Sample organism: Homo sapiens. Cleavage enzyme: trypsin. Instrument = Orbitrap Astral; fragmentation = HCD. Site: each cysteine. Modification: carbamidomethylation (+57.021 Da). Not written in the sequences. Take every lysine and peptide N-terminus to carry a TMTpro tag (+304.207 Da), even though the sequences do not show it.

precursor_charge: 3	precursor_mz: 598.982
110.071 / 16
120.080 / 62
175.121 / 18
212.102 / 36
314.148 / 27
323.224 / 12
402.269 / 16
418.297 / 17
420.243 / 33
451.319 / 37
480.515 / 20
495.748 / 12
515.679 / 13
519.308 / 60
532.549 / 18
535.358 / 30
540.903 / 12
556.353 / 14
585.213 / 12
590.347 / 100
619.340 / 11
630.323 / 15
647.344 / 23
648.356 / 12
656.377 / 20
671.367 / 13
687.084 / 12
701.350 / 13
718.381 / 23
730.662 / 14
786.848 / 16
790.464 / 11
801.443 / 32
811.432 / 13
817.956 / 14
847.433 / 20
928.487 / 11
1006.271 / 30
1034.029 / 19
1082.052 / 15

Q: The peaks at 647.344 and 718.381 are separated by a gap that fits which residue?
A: The peaks are 71.037 apart, matching alanine (A) with residue mass 71.037.

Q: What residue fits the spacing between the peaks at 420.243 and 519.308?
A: gap=99.065; residue=valine (V); residue mass=99.068

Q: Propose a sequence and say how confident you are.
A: DVAPNFEANTTVGR [confident]

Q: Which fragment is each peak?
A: y1 (175.121) | y6 (647.344) | y7 (718.381) | y8 (847.433) | b1 (420.243) | b2 (519.308) | b3 (590.347) | b5 (801.443) | y6-NH3 (630.323) | y7-NH3 (701.350) | internal PN (212.102) | imm F (120.080)

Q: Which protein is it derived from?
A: Peroxiredoxin-6 (PRDX6, P30041), residues 9 to 22.

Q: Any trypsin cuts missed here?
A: Missed cleavages: none.

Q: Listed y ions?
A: y1, y6, y7 and y8.

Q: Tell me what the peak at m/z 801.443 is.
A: For m/z 801.443, the assignment is b5: the first 5 residues (DVAPN), charge 1+.